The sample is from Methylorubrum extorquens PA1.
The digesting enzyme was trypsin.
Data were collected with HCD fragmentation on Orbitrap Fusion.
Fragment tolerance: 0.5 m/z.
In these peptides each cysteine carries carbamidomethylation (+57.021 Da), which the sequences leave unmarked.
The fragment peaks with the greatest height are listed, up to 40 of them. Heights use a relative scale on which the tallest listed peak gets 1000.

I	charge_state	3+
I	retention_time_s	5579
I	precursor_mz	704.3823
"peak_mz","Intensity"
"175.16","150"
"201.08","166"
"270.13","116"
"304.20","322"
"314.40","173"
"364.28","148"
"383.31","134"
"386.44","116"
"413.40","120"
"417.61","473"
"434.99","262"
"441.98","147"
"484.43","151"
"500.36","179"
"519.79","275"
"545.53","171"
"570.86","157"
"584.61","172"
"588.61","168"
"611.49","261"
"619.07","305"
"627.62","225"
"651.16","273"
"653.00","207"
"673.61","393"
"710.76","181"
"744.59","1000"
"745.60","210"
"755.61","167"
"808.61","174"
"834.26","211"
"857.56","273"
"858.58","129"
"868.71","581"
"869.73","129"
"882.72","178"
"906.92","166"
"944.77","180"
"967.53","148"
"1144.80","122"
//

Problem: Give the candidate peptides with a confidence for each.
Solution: KPEIDATLVAESIAQQLER (confident, 99%)

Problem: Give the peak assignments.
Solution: {"304.20": "y2+", "417.61": "y3+", "434.99": "b8++", "484.43": "b9++", "545.53": "y4+", "584.61": "b11++", "619.07": "b12-H2O++", "673.61": "y5+", "744.59": "y6+", "745.60": "y6+ isotope", "755.61": "b7+", "857.56": "y7+", "858.58": "y7+ isotope", "868.71": "b8+", "869.73": "b8+ isotope", "944.77": "y8+", "1144.80": "y10+"}